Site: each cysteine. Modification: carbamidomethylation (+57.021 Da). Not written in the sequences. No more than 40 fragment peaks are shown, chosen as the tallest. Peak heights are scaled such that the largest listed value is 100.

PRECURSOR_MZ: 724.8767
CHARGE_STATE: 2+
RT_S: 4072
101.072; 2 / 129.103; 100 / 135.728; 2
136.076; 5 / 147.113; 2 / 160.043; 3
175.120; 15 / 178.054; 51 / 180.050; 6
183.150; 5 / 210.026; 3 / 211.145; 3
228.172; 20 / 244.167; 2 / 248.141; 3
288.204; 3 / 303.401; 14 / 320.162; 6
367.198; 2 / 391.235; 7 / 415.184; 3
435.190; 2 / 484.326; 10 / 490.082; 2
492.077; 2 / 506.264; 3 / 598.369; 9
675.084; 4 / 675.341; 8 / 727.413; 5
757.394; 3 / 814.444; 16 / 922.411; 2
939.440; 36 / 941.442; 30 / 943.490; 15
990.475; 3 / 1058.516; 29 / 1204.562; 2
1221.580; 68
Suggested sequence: VKYDESENPVIR
Confidence: 99%
PTMs: none | Formula: C63H101N17O22 | Monoisotopic mass: 1447.7307 Da | Precursor mass error: +5.6 ppm | Matched intensity: 43% | Bond coverage: 10 of 11 | Residues whose order the peaks leave open: P9-V10
Ion assignments: y(10) 1221.580, y(9) 1058.516, b(2) 228.172, y(7) 814.444, y(8) 943.490, y(1) 175.120, y(4) 484.326, y(5) 598.369, y(11)++ 675.341, b(3) 391.235, Y immonium 136.076, y(6) 727.413, b(2)-NH3 211.145, y(2) 288.204, b(4) 506.264, y(10)-NH3 1204.562

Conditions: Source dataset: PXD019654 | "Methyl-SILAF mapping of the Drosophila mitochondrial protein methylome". Sampled organism(s): Drosophila melanogaster. Cleaved with trypsin. How were the ions fragmented? By HCD.